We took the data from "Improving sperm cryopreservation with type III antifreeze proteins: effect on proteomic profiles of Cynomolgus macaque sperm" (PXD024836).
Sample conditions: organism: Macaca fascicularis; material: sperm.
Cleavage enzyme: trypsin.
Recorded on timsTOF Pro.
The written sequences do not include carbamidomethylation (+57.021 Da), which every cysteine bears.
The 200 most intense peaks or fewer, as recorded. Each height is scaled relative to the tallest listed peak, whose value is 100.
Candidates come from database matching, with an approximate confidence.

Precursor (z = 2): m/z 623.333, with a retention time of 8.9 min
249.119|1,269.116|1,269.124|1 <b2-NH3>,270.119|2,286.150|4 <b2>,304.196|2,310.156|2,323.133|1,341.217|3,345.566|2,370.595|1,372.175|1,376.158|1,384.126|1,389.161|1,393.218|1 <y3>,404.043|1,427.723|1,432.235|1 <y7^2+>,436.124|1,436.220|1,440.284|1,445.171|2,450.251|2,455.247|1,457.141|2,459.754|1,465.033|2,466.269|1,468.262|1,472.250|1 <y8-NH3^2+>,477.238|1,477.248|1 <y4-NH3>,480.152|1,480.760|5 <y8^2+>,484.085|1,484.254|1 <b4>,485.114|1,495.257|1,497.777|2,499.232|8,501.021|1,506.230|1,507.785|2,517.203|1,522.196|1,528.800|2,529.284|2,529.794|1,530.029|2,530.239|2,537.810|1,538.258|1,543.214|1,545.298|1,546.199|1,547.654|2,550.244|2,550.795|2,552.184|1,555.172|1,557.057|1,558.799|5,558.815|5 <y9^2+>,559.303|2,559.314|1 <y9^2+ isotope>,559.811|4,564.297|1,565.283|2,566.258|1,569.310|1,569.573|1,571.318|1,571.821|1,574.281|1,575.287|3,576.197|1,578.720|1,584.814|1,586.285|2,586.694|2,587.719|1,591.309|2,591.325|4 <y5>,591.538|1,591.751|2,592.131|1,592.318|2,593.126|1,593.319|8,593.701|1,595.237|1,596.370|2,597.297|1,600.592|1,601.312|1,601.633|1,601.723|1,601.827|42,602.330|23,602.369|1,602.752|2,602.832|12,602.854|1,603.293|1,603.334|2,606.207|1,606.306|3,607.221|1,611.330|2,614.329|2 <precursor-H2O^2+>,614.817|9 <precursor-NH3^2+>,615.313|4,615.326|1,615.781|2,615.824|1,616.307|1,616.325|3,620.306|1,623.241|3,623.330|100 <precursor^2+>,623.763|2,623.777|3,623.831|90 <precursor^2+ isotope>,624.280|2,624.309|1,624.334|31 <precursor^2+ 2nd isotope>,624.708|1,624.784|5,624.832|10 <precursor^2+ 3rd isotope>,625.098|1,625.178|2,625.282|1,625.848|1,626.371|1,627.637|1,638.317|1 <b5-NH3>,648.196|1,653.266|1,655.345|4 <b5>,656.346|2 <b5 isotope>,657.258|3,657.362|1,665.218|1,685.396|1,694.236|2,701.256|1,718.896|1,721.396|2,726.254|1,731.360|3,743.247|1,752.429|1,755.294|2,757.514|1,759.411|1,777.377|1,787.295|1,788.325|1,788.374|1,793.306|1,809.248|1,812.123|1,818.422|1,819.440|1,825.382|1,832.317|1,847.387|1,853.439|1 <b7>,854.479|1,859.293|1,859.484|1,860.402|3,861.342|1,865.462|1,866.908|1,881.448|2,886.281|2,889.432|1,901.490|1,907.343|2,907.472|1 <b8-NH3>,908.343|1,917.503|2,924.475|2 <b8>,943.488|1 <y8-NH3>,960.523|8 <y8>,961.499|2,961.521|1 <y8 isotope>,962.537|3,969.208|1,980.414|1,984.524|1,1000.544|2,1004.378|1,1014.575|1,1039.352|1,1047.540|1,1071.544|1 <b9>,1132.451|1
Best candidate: ERPTK[+43.0058]PTAFR (85%); or something unlisted (15%)
Elemental formula: C54H88N18O16 | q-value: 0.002 | Observed mass: 1244.651 Da | Order not fixed by the main ion series: P6-T7